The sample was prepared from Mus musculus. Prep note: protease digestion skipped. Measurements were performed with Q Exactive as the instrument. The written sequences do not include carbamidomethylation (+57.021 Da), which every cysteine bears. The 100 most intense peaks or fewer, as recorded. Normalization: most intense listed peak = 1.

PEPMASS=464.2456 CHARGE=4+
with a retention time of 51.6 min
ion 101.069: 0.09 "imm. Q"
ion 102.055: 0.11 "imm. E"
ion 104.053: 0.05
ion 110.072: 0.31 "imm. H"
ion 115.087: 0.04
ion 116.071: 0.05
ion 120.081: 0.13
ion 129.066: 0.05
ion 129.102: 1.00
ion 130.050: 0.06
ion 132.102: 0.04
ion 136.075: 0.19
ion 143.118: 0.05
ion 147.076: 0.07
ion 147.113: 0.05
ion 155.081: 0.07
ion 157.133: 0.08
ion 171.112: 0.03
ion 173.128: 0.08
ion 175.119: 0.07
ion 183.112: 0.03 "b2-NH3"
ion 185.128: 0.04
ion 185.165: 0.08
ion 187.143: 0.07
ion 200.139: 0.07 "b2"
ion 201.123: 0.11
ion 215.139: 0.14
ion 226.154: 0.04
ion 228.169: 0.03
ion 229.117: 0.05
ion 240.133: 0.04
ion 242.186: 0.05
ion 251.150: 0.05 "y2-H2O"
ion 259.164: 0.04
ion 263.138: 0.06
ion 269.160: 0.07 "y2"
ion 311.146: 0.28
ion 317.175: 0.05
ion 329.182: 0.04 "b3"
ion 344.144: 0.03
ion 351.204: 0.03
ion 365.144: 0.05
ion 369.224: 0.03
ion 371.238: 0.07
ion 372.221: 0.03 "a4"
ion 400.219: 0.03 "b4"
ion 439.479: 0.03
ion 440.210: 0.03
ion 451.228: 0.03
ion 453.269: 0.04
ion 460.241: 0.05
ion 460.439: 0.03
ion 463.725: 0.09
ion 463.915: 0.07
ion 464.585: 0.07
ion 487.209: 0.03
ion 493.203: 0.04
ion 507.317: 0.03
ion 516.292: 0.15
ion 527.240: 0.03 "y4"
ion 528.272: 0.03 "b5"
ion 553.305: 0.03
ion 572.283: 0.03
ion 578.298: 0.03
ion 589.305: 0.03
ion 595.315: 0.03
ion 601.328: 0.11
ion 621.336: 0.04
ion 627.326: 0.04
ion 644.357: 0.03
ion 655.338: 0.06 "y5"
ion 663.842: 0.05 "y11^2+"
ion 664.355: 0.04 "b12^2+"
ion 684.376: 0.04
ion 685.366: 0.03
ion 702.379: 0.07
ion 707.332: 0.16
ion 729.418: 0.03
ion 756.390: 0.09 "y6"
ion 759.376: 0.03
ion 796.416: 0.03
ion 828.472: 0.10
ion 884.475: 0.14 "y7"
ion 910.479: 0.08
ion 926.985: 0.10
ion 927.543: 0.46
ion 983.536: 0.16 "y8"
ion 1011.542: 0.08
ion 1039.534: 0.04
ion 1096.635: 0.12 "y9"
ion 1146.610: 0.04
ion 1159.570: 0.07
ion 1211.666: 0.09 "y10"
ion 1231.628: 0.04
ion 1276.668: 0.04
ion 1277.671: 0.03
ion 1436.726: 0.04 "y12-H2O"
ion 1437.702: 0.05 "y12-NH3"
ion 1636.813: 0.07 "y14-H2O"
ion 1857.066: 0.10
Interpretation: AKEAQDDLVKTKEELH (99%)
Elemental formula: C79H132N22O29
Error: +0.1 ppm
Share of listed intensity explained: 23%
Cleavages seen: 12 of 15
Order not shown by the fragments: A1-K2, L15-H16